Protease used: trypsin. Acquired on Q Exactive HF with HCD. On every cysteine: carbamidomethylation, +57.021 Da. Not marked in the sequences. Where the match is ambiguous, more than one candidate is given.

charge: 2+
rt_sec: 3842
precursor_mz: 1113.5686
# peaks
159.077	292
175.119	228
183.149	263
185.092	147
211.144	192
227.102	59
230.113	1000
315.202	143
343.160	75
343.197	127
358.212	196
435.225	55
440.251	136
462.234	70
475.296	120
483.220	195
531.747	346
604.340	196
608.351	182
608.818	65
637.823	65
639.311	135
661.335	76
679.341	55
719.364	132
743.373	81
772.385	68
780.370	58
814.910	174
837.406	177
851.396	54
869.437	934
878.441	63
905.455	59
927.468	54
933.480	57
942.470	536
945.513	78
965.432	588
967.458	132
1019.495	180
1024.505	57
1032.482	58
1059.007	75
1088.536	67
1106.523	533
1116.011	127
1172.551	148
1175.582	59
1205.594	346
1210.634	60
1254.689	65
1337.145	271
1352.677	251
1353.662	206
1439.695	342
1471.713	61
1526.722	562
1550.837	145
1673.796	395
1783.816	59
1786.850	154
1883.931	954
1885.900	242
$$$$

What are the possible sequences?
SAALPIFSSFVSNWDEATKR
Probability correct: 99%
Competing matches: none

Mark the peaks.
b3	230.113
y16	1883.931
y13	1526.722
y16++	942.470
y9	1106.523
y14	1673.796
y10	1205.594
y12	1439.695
b2	159.077
internal-LP-CO	183.149
y11	1352.677
y1	175.119
internal-PIF	358.212
y5	604.340
internal-LP	211.144
y8	1019.495
y14++	837.406
a4	315.202
b5	440.251
y6	719.364
b4	343.197
y4	475.296
y7	905.455
internal-IFSS	435.225
internal-PIFSSF	679.341

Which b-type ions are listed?
b2, b3, b4 and b5.